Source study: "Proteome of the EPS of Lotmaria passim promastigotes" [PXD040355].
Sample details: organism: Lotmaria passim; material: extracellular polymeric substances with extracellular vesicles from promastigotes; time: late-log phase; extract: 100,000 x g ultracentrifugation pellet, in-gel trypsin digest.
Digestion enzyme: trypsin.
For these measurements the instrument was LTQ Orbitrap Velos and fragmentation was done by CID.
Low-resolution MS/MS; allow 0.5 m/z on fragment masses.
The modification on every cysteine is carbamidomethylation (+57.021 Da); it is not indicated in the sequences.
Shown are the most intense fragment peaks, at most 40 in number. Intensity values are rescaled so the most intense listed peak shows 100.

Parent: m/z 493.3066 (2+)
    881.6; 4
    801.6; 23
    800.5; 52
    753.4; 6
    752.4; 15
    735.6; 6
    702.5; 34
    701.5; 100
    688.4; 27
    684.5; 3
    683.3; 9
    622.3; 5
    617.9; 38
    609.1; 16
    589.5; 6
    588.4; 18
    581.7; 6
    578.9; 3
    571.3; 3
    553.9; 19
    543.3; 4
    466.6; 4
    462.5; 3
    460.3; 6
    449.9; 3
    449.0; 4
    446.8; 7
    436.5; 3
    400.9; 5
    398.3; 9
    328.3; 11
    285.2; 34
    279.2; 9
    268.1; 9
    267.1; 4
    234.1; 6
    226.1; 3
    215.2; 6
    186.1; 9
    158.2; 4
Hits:
1) NAVLQLLSK	very high
Modified residues: none | Calculated mass: 984.5968 Da | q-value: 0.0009 | Precursor neutral mass: 984.599 Da | Residues the ladder does not order: S8-K9
Annotated peaks:
234.1 y2
460.3 y4
588.4 y5
701.5 y6
800.5 y7
400.9 y7++
436.5 y8++
186.1 b2
285.2 b3
398.3 b4
752.4 b7
571.3 y5-NH3
267.1 b3-H2O
268.1 b3-NH3
622.3 b6-NH3
158.2 a2
589.5 y5 M+1
702.5 y6 M+1
753.4 b7 M+1
801.6 y7 M+1